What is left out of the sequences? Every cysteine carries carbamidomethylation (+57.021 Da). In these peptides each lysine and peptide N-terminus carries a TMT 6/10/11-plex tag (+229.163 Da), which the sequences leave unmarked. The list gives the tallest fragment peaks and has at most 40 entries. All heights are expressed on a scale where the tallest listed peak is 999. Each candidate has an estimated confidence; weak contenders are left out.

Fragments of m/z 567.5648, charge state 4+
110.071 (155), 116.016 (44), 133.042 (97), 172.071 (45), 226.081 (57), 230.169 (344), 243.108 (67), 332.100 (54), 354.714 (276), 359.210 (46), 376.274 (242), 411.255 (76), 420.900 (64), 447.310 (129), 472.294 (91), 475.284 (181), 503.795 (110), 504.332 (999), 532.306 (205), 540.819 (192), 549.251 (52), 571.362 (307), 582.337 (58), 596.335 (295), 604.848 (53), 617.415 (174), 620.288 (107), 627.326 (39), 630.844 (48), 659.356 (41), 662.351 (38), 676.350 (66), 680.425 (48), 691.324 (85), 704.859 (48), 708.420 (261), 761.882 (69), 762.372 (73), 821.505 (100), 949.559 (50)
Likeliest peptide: EIVHIQGGQCGNQIGAK [99%]
Modifications: only the fixed ones
Theoretical neutral mass: 2266.2258 Da
Share of listed intensity explained: 83%
Cleavages seen: 16 of 16
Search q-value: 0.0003
Protein match: Tubulin beta-1/beta-2 chain (TUBB1, P04690)
Species: Chlamydomonas reinhardtii
Identified fragments: y1 (376.274), y2 (447.310), y3 (504.332), y4 (617.415), b1 (359.210), b2 (472.294), b3 (571.362), b4 (708.420), b4++ (354.714), b5 (821.505), b5++ (411.255), b6 (949.559), b6++ (475.284), b7++ (503.795), b8++ (532.306), b9++ (596.335), b10++ (676.350), b11++ (704.859), b12++ (761.882), a4 (680.425), int. GN (172.071), int. NQ (243.108), int. CGN (332.100), imm(H) (110.071), imm(C(cam)) (133.042), tag ion (230.169)

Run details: Sample species: Chlamydomonas reinhardtii. The sample: method: TMT 6-plex, Q Exactive Plus. The peptides result from digestion with trypsin. Spectra were acquired by HCD fragmentation.